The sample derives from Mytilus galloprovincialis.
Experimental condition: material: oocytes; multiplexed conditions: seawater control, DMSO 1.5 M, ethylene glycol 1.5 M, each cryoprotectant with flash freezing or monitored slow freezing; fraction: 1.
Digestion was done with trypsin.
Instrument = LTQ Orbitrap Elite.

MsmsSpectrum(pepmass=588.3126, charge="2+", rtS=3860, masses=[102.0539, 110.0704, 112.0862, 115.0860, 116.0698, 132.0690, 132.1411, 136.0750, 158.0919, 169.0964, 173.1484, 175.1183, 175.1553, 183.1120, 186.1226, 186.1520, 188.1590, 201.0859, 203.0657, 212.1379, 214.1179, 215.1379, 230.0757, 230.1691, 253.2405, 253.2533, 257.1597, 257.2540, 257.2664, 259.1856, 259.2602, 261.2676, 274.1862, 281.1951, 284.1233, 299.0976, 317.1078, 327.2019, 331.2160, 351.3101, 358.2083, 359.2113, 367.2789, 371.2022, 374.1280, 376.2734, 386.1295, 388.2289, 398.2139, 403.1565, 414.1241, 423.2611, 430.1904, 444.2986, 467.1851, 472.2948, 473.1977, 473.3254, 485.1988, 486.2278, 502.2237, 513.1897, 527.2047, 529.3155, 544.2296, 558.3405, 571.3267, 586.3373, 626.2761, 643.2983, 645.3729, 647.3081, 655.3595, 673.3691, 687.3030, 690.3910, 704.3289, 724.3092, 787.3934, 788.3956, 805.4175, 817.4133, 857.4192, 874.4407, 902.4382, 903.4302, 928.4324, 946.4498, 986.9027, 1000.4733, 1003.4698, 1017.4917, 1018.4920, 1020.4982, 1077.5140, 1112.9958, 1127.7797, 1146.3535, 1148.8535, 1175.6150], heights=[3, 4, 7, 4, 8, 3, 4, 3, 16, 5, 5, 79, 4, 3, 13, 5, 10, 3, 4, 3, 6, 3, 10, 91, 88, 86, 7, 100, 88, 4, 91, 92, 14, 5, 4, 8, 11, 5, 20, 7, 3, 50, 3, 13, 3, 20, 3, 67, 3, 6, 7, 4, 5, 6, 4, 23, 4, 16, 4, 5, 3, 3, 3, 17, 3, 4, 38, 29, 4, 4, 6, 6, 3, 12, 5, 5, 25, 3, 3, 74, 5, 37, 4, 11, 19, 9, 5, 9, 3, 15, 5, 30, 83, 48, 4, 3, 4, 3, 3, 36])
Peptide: [+229.1629]-ELGGSDNVR
Estimated confidence: 0.99
Modifications: a TMT 6/10/11-plex tag on the N-terminus
Precursor mass error: -3.3 ppm
Backbone bonds with an ion: 8 of 8
Organism: Mytilus galloprovincialis
Order not shown by the fragments: none
Ion assignments:
m/z 230.1691: cleaved tag
m/z 175.1183: y1
m/z 788.3956: b6
m/z 388.2289: y3
m/z 359.2113: b1
m/z 817.4133: y8
m/z 1175.6150: precursor
m/z 586.3373: b4
m/z 704.3289: y7
m/z 472.2948: b2
m/z 331.2160: a1
m/z 902.4382: b7
m/z 529.3155: b3
m/z 158.0919: y1-NH3
m/z 274.1862: y2
m/z 371.2022: y3-NH3
m/z 673.3691: b5
m/z 874.4407: a7
m/z 317.1078: int SDN
m/z 299.0976: int SDN-H2O
m/z 112.0862: R-NH3 immonium
m/z 257.1597: y2-NH3
m/z 645.3729: a5
m/z 444.2986: a2
m/z 647.3081: y6
m/z 687.3030: y7-NH3
m/z 486.2278: y4-NH3
m/z 558.3405: a4
m/z 655.3595: b5-H2O
m/z 374.1280: int GSDN
m/z 102.0539: E immonium